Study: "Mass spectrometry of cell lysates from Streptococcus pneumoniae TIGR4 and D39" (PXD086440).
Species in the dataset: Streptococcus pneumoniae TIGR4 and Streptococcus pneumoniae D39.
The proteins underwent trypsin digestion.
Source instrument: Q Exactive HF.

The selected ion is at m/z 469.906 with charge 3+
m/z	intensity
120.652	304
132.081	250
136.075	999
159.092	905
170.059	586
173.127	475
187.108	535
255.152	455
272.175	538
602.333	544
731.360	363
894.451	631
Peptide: WIDVYENQGKR
ID confidence: uncertain
Alternative assignments: none found
Explained peaks:
- 136.075: immonium Y
- 159.092: immonium W
- 272.175: a2
- 602.333: y5
- 894.451: y7